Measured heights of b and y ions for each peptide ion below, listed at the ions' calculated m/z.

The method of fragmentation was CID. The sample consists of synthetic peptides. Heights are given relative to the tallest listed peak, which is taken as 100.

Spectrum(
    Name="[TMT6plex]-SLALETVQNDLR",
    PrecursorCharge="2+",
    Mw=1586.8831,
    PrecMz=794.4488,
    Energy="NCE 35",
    peak_list=[
    (288.203, 38, "y2+"),
    (317.202, 21, "b1+"),
    (372.704, 2, "y6++"),
    (403.230, 3, "y3+"),
    (423.227, 3, "y7++"),
    (430.286, 26, "b2+"),
    (501.323, 38, "b3+"),
    (517.273, 20, "y4+"),
    (544.291, 5, "y9++"),
    (579.809, 6, "y10++"),
    (614.407, 35, "b4+"),
    (636.351, 88, "y11++"),
    (645.331, 9, "y5+"),
    (743.450, 64, "b5+"),
    (744.400, 100, "y6+"),
    (844.498, 24, "b6+"),
    (845.448, 44, "y7+"),
    (943.566, 20, "b7+"),
    (974.490, 21, "y8+"),
    (1071.625, 15, "b8+"),
    (1087.574, 24, "y9+"),
    (1158.611, 39, "y10+"),
    (1185.668, 6, "b9+"),
    (1271.695, 14, "y11+"),
    (1300.695, 53, "b10+"),
    (1413.779, 14, "b11+")
]
)

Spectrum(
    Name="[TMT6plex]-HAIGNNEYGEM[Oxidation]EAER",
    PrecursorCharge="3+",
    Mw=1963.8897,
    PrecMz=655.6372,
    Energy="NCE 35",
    peak_list=[
    (304.162, 5, "y2+"),
    (326.142, 2, "y5++"),
    (361.711, 5, "b5++"),
    (367.229, 3, "b1+"),
    (375.199, 5, "y3+"),
    (390.663, 1, "y6++"),
    (418.732, 23, "b6++"),
    (438.266, 6, "b2+"),
    (483.254, 100, "b7++"),
    (500.706, 32, "y8++"),
    (504.241, 8, "y4+"),
    (551.350, 17, "b3+"),
    (564.785, 41, "b8++"),
    (565.227, 23, "y9++"),
    (593.296, 12, "b9++"),
    (608.372, 5, "b4+"),
    (622.248, 10, "y10++"),
    (707.781, 3, "y12++"),
    (722.415, 8, "b5+"),
    (731.335, 8, "b11++"),
    (764.323, 2, "y13++"),
    (780.319, 7, "y6+"),
    (795.856, 11, "b12++"),
    (799.841, 2, "y14++"),
    (831.375, 8, "b13++"),
    (836.458, 4, "b6+"),
    (837.341, 53, "y7+"),
    (895.896, 13, "b14++"),
    (965.500, 11, "b7+"),
    (1000.404, 31, "y8+"),
    (1128.564, 2, "b8+"),
    (1129.447, 6, "y9+"),
    (1243.490, 1, "y10+")
]
)

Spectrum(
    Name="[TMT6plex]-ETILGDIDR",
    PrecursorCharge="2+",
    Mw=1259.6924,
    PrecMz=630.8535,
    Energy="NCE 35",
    peak_list=[
    (288.143, 2, "y5++"),
    (290.146, 2, "y2+"),
    (344.685, 14, "y6++"),
    (359.213, 12, "b1+"),
    (401.227, 2, "y7++"),
    (403.230, 60, "y3+"),
    (460.260, 8, "b2+"),
    (518.257, 3, "y4+"),
    (573.345, 20, "b3+"),
    (575.278, 12, "y5+"),
    (686.429, 13, "b4+"),
    (688.362, 9, "y6+"),
    (743.450, 7, "b5+"),
    (801.446, 8, "y7+"),
    (858.477, 100, "b6+"),
    (902.494, 17, "y8+"),
    (971.561, 8, "b7+"),
    (1086.588, 43, "b8+")
]
)

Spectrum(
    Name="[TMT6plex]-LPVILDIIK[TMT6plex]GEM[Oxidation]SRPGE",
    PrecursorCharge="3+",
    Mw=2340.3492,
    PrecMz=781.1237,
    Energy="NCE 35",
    peak_list=[
    (302.135, 4, "y3+"),
    (343.254, 32, "b1+"),
    (440.307, 1, "b2+"),
    (458.236, 2, "y4+"),
    (539.375, 6, "b3+"),
    (545.268, 2, "y5+"),
    (618.316, 8, "y9++"),
    (652.460, 9, "b4+"),
    (674.858, 6, "y10++"),
    (692.303, 8, "y6+"),
    (731.400, 79, "y11++"),
    (732.502, 30, "b9++"),
    (765.544, 11, "b5+"),
    (821.346, 1, "y7+"),
    (825.534, 20, "b11++"),
    (845.456, 4, "y13++"),
    (878.367, 9, "y8+"),
    (880.570, 46, "b6+"),
    (899.052, 1, "b12++"),
    (901.998, 4, "y14++"),
    (942.568, 4, "b13++"),
    (951.532, 2, "y15++"),
    (993.655, 6, "b7+"),
    (1000.058, 100, "y16++"),
    (1020.618, 4, "b14++"),
    (1106.739, 2, "b8+"),
    (1235.625, 2, "y9+")
]
)

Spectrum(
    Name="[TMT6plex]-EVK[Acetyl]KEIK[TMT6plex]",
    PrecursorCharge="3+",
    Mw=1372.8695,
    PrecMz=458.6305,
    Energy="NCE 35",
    peak_list=[
    (188.642, 10, "y1++"),
    (245.184, 1, "y2++"),
    (314.697, 5, "b3++"),
    (359.213, 18, "b1+"),
    (373.752, 14, "y4++"),
    (376.276, 100, "y1+"),
    (378.744, 23, "b4++"),
    (443.266, 58, "b5++"),
    (489.360, 72, "y2+"),
    (499.808, 36, "b6++"),
    (508.339, 9, "y6++"),
    (618.402, 63, "y3+"),
    (628.387, 62, "b3+"),
    (746.497, 7, "y4+"),
    (756.482, 12, "b4+")
]
)

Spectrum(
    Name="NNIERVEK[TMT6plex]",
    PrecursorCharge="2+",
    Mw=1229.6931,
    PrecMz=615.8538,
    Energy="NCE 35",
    peak_list=[
    (229.093, 18, "b2+"),
    (314.164, 3, "b5++"),
    (342.177, 22, "b3+"),
    (376.276, 85, "y1+"),
    (380.748, 100, "y4++"),
    (428.220, 5, "b7++"),
    (445.269, 8, "y5++"),
    (471.220, 8, "b4+"),
    (501.811, 22, "y6++"),
    (505.318, 54, "y2+"),
    (558.832, 28, "y7++"),
    (604.387, 66, "y3+"),
    (627.321, 22, "b5+"),
    (726.389, 17, "b6+"),
    (760.488, 6, "y4+"),
    (855.432, 48, "b7+"),
    (889.530, 5, "y5+"),
    (1002.615, 6, "y6+")
]
)

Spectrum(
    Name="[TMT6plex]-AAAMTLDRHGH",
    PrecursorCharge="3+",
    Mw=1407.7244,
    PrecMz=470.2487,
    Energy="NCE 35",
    peak_list=[
    (156.077, 11, "y1+"),
    (213.098, 9, "y2+"),
    (253.633, 15, "y4++"),
    (311.146, 2, "y5++"),
    (350.157, 4, "y3+"),
    (367.688, 8, "y6++"),
    (372.244, 2, "b2+"),
    (418.212, 19, "y7++"),
    (443.282, 18, "b3+"),
    (506.258, 4, "y4+"),
    (530.295, 20, "b8++"),
    (554.769, 1, "y10++"),
    (574.322, 16, "b4+"),
    (598.824, 36, "b9++"),
    (621.285, 16, "y5+"),
    (627.335, 100, "b10++"),
    (675.370, 10, "b5+"),
    (734.369, 9, "y6+"),
    (835.417, 4, "y7+"),
    (903.481, 9, "b7+")
]
)

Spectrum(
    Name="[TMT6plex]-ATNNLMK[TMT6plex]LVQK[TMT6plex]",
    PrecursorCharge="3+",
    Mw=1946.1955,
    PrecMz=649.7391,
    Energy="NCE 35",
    peak_list=[
    (301.207, 9, "b1+"),
    (358.747, 1, "y4++"),
    (376.276, 29, "y1+"),
    (402.255, 4, "b2+"),
    (504.334, 39, "y2+"),
    (516.298, 7, "b3+"),
    (537.376, 19, "y5++"),
    (602.896, 30, "y6++"),
    (603.403, 53, "y3+"),
    (616.365, 100, "b7++"),
    (630.341, 25, "b4+"),
    (659.438, 18, "y7++"),
    (672.907, 64, "b8++"),
    (716.487, 42, "y4+"),
    (722.442, 66, "b9++"),
    (743.425, 13, "b5+"),
    (773.481, 17, "y9++"),
    (786.471, 40, "b10++"),
    (824.005, 38, "y10++"),
    (874.465, 12, "b6+"),
    (1073.745, 5, "y5+"),
    (1204.785, 3, "y6+"),
    (1344.807, 1, "b8+"),
    (1443.876, 2, "b9+")
]
)

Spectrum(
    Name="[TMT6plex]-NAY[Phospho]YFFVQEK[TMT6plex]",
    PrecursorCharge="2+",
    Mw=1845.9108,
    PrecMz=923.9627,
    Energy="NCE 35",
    peak_list=[
    (344.213, 40, "b1+"),
    (376.276, 70, "y1+"),
    (415.250, 20, "b2+"),
    (505.318, 47, "y2+"),
    (513.795, 1, "y6++"),
    (595.326, 1, "y7++"),
    (633.377, 100, "y3+"),
    (658.280, 37, "b3+"),
    (716.841, 2, "y8++"),
    (732.445, 80, "y4+"),
    (821.343, 39, "b4+"),
    (879.514, 73, "y5+"),
    (968.412, 56, "b5+"),
    (1026.582, 62, "y6+"),
    (1115.480, 78, "b6+"),
    (1189.646, 51, "y7+"),
    (1214.548, 91, "b7+"),
    (1342.607, 44, "b8+"),
    (1432.675, 24, "y8+"),
    (1471.650, 46, "b9+"),
    (1503.712, 40, "y9+")
]
)

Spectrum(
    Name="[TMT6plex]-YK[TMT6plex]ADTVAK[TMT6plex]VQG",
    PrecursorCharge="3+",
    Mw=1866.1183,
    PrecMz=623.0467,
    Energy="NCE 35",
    peak_list=[
    (375.749, 3, "b2++"),
    (393.234, 1, "b1+"),
    (411.268, 3, "b3++"),
    (468.781, 100, "b4++"),
    (519.305, 8, "b5++"),
    (568.839, 10, "b6++"),
    (604.358, 8, "b7++"),
    (660.424, 4, "y4+"),
    (731.461, 8, "y5+"),
    (737.953, 4, "y10++"),
    (782.987, 6, "b8++"),
    (830.530, 2, "y6+"),
    (832.521, 3, "b9++"),
    (931.577, 30, "y7+"),
    (936.555, 1, "b4+"),
    (1046.604, 1, "y8+")
]
)

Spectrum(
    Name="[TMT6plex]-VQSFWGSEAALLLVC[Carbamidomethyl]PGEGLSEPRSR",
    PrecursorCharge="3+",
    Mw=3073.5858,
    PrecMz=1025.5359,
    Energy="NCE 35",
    peak_list=[
    (329.239, 14, "b1+"),
    (451.246, 32, "y8++"),
    (457.297, 25, "b2+"),
    (515.305, 61, "y4+"),
    (515.767, 21, "y9++"),
    (544.329, 29, "b3+"),
    (592.805, 43, "y11++"),
    (644.347, 7, "y5+"),
    (672.820, 21, "y12++"),
    (691.398, 57, "b4+"),
    (722.354, 14, "y13++"),
    (731.379, 14, "y6+"),
    (778.896, 25, "y14++"),
    (835.438, 36, "y15++"),
    (844.464, 18, "y7+"),
    (877.477, 100, "b5+"),
    (891.980, 32, "y16++"),
    (901.485, 43, "y8+"),
    (927.499, 46, "y17++"),
    (934.498, 64, "b6+"),
    (963.017, 68, "y18++"),
    (1027.539, 4, "y19++"),
    (1030.528, 11, "y9+"),
    (1071.055, 25, "y20++"),
    (1087.549, 11, "y10+"),
    (1099.565, 43, "y21++"),
    (1150.573, 61, "b8+"),
    (1184.602, 39, "y11+"),
    (1192.605, 61, "y22++"),
    (1221.610, 43, "b9+"),
    (1266.139, 14, "y23++"),
    (1292.647, 46, "b10+"),
    (1309.655, 82, "y24++"),
    (1344.632, 32, "y12+"),
    (1373.684, 86, "y25++"),
    (1405.731, 39, "b11+"),
    (1407.228, 32, "b24++"),
    (1443.701, 14, "y13+"),
    (1450.744, 54, "b25++"),
    (1518.815, 39, "b12+"),
    (1556.785, 14, "y14+"),
    (1631.899, 21, "b13+"),
    (1669.869, 11, "y15+"),
    (1730.968, 21, "b14+"),
    (1890.999, 7, "b15+")
]
)

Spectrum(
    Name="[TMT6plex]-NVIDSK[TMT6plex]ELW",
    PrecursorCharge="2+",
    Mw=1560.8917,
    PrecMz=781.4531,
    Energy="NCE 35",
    peak_list=[
    (344.213, 13, "b1+"),
    (443.282, 26, "b2+"),
    (556.366, 10, "b3+"),
    (558.345, 9, "b6++"),
    (560.316, 2, "y7++"),
    (609.850, 8, "y8++"),
    (622.866, 84, "b7++"),
    (671.393, 75, "b4+"),
    (679.408, 100, "b8++"),
    (758.425, 21, "b5+"),
    (804.482, 3, "y4+"),
    (891.514, 62, "y5+"),
    (1006.541, 13, "y6+"),
    (1119.625, 16, "y7+"),
    (1218.693, 6, "y8+")
]
)

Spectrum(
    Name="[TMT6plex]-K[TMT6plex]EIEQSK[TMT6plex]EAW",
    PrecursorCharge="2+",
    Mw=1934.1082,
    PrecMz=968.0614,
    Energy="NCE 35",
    peak_list=[
    (587.428, 16, "b1+"),
    (674.851, 1, "y9++"),
    (716.471, 23, "b2+"),
    (762.435, 7, "y4+"),
    (765.977, 36, "b7++"),
    (829.555, 13, "b3+"),
    (830.498, 75, "b8++"),
    (849.467, 12, "y5+"),
    (866.016, 100, "b9++"),
    (958.597, 20, "b4+"),
    (977.525, 8, "y6+"),
    (1086.656, 11, "b5+"),
    (1106.568, 11, "y7+"),
    (1173.688, 6, "b6+"),
    (1219.652, 14, "y8+"),
    (1348.695, 12, "y9+")
]
)

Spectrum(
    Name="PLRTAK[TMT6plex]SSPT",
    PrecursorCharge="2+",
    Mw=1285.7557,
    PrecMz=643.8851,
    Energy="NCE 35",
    peak_list=[
    (211.144, 6, "b2+"),
    (217.118, 11, "y2+"),
    (304.150, 5, "y3+"),
    (367.245, 20, "b3+"),
    (374.724, 2, "y5++"),
    (391.182, 1, "y4+"),
    (410.242, 4, "y6++"),
    (448.798, 36, "b6++"),
    (468.293, 10, "b4+"),
    (492.314, 27, "b7++"),
    (535.830, 100, "b8++"),
    (539.330, 23, "b5+"),
    (584.356, 49, "b9++"),
    (595.359, 29, "y9++"),
    (748.440, 10, "y5+"),
    (819.477, 15, "y6+"),
    (920.525, 44, "y7+"),
    (983.620, 6, "b7+"),
    (1070.652, 21, "b8+")
]
)